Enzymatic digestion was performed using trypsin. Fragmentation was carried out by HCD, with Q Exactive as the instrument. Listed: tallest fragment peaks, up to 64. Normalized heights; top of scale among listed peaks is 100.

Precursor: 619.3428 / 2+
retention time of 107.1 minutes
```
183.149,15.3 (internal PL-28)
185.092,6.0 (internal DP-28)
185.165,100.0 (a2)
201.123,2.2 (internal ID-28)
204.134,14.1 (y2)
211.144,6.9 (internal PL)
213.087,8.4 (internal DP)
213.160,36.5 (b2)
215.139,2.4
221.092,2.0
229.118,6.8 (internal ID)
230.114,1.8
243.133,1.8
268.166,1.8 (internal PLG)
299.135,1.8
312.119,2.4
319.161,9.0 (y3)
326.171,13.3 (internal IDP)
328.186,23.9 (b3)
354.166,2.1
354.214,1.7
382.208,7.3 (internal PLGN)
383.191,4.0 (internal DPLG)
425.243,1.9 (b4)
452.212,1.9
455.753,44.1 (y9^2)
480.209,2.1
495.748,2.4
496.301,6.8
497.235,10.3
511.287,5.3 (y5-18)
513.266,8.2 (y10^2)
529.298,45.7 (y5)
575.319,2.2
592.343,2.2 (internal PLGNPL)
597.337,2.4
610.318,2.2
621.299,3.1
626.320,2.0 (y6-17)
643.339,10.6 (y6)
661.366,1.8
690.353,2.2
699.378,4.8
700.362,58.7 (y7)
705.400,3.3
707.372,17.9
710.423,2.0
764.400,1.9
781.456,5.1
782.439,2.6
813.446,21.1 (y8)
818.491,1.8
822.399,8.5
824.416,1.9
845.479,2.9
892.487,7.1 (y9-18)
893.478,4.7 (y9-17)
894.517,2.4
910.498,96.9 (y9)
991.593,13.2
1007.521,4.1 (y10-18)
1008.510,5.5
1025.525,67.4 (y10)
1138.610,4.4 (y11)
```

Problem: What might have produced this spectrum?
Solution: VIDPLGNPLDGK 99%

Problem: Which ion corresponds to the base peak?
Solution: m/z 185.165 represents a2, namely the first 2 residues (VI), charge 1+, minus CO.